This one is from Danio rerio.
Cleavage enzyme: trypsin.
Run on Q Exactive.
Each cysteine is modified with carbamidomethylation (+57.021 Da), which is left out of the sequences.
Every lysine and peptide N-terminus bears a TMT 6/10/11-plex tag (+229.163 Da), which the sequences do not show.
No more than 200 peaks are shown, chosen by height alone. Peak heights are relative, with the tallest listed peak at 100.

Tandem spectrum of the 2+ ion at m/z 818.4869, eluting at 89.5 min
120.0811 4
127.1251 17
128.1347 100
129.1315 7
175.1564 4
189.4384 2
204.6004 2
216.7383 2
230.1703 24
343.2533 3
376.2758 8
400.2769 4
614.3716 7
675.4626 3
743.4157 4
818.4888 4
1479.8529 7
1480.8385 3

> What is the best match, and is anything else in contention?
IGVDEFASLVK - 99%

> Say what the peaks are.
tag reporter at 128.1347, whole tag at 230.1703, tag reporter at 127.1251, y1 at 376.2758, tag reporter at 129.1315, b4 at 614.3716, b5 at 743.4157, prec^2+ at 818.4888, imm F at 120.0811, b2 at 400.2769, y4 at 675.4626, b1 at 343.2533

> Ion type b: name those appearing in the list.
b1, b2, b4 and b5.

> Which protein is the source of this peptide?
Parvalbumin (pvalb3, Q7ZT36), residues 98 to 108.

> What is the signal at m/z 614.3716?
m/z 614.3716 is labelled b4, which refers to the first 4 residues (IGVD), charge 1+.